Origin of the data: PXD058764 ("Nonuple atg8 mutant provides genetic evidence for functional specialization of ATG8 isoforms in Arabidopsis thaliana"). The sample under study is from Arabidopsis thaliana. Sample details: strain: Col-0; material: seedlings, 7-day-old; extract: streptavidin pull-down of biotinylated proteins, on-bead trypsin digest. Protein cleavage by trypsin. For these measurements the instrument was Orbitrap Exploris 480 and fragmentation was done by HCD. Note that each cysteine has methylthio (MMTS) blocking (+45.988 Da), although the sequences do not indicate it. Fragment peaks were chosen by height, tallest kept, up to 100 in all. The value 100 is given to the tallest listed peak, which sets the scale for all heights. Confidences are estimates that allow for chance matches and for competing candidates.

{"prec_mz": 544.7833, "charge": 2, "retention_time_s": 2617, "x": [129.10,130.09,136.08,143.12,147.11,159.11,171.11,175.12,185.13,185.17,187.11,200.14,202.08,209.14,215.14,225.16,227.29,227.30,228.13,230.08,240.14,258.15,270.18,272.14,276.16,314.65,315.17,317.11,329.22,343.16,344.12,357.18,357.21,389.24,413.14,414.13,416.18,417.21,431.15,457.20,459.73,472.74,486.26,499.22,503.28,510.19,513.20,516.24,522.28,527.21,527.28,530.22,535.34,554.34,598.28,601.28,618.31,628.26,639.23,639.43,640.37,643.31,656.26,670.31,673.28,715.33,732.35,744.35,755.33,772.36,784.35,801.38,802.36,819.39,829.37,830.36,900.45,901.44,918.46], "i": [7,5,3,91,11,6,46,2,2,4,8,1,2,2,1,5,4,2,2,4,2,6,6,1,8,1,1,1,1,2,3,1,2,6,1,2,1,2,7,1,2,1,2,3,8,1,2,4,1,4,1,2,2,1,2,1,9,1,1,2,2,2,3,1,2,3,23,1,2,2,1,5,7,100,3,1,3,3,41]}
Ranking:
1. GLVSNDNLEK 99%
Mods: none
Chemical formula: C45H77N13O18
Precursor mass error: +1.0 ppm
Explained intensity: 84%
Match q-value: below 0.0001
Peak annotations: 129.10 y1-18; 130.09 y1-17; 143.12 a2; 147.11 y1; 159.11 internal VS-28; 171.11 b2; 187.11 internal VS; 200.14 internal NL-28; 202.08 internal SN; 228.13 internal NL; 230.08 internal ND; 258.15 y2-18; 270.18 b3; 276.16 y2; 317.11 internal SND; 329.22 a4; 343.16 internal DNL; 344.12 internal NDN; 357.18 internal NLE; 357.21 b4; 389.24 y3; 416.18 internal VSND; 431.15 internal SNDN; 457.20 internal NDNL; 459.73 y8(2+); 486.26 y4-17; 503.28 y4; 601.28 y5-17; 618.31 y5; 715.33 y6-17; 732.35 y6; 801.38 y7-18; 802.36 y7-17; 819.39 y7; 900.45 y8-18; 901.44 y8-17; 918.46 y8